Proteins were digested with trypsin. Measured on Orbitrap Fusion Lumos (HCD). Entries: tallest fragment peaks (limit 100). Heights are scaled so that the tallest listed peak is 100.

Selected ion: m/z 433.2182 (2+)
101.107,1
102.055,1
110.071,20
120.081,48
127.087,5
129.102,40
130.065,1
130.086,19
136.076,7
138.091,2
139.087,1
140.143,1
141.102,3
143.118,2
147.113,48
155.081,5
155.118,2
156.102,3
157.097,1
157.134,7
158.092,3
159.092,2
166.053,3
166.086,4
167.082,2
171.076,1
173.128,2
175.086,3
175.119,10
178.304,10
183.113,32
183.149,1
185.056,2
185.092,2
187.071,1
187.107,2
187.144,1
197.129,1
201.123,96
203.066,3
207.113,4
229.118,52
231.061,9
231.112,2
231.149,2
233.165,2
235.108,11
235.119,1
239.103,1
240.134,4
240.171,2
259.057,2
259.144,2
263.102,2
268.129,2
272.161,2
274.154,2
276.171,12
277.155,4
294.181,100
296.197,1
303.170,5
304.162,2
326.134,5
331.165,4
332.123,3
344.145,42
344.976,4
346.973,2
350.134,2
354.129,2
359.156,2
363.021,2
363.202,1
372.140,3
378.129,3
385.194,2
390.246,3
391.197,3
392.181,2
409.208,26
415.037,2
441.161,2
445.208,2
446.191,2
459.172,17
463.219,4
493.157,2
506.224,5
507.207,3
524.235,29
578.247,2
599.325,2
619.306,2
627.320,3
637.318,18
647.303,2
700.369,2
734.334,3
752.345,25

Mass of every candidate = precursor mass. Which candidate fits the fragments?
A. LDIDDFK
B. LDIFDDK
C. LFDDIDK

Answer: A

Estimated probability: 99%
Ion assignments: 147.113 (y1), 294.181 (y2), 409.208 (y3), 524.235 (y4), 637.318 (y5), 752.345 (y6), 229.118 (b2), 129.102 (y1-H2O), 130.086 (y1-NH3), 276.171 (y2-H2O), 277.155 (y2-NH3), 391.197 (y3-H2O), 392.181 (y3-NH3), 506.224 (y4-H2O), 507.207 (y4-NH3), 619.306 (y5-H2O), 734.334 (y6-H2O), 201.123 (a2), 203.066 (DD-CO internal), 231.061 (DD internal), 235.108 (DF-CO internal), 263.102 (DF internal), 344.145 (DID internal), 378.129 (DDF internal), 459.172 (DIDD internal), 101.107 (immonium K), 120.081 (immonium F)